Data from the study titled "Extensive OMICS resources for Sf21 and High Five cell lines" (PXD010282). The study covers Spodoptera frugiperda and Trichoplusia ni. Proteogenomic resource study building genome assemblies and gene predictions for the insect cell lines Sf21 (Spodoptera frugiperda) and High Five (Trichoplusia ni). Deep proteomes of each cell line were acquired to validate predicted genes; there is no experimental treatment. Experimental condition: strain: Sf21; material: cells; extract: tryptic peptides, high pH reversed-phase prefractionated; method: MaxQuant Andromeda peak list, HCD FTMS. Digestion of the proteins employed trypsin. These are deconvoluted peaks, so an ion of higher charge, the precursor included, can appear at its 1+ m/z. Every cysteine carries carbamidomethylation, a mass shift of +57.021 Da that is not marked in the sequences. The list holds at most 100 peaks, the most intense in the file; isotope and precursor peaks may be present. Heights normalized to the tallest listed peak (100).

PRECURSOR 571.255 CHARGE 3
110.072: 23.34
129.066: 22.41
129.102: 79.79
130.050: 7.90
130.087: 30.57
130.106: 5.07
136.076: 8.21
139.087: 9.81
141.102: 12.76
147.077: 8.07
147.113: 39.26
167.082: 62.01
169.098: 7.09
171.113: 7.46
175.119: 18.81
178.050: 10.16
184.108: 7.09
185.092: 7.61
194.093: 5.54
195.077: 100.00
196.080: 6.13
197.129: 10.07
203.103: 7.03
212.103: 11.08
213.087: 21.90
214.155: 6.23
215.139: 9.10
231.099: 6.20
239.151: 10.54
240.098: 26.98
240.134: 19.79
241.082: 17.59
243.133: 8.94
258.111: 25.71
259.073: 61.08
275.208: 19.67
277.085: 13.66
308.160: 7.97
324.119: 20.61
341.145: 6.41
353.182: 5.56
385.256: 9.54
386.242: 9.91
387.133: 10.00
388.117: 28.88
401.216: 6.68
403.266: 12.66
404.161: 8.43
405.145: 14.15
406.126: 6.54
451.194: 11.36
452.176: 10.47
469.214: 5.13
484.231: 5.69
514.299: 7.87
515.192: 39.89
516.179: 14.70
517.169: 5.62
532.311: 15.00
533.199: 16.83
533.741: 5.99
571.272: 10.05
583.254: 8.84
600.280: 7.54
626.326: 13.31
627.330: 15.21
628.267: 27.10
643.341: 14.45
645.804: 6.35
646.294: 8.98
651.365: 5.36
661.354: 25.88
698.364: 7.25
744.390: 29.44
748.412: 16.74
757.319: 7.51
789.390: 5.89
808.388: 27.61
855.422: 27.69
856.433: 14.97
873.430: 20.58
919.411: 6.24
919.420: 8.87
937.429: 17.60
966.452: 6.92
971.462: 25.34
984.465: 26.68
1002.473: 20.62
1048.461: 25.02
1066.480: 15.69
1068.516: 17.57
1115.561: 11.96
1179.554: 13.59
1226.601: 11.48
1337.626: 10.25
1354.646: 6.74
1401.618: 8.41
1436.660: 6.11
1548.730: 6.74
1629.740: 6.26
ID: QM[+15.9949]EQIEEM[+15.9949]EEQKK
ID confidence: confident, 99%
Other candidates: none close
Modified residues: oxidation on M2 and oxidation on M8; Bonds covered: 11 of 12; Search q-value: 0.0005; Protein's organism: Spodoptera frugiperda; Precursor neutral mass: 1710.743 Da; Residues the ladder does not order: Q1-M2
Labelled peaks: 147.113 y1, 275.208 y2, 403.266 y3, 532.311 y4, 661.354 y5, 808.388 y6, 937.429 y7, 469.214 y7(2+), 1066.480 y8, 533.741 y8(2+), 1179.554 y9, 1436.660 y11, 405.145 b3, 533.199 b4, 646.294 b5, 129.102 y1-18, 130.087 y1-17, 385.256 y3-18, 386.242 y3-17, 514.299 y4-18, 643.341 y5-18, 744.390 y6-64, 873.430 y7-64, 919.420 y7-18, 1002.473 y8-64, 1048.461 y8-18, 1115.561 y9-64, 645.804 y10-17(2+), 212.103 b2-64, 259.073 b2-17, 341.145 b3-64, 387.133 b3-18, 388.117 b3-17, 515.192 b4-18, 516.179 b4-17, 757.319 b6-18, 406.126 int. EEM[+15.9949], 130.106 y1-18 M+1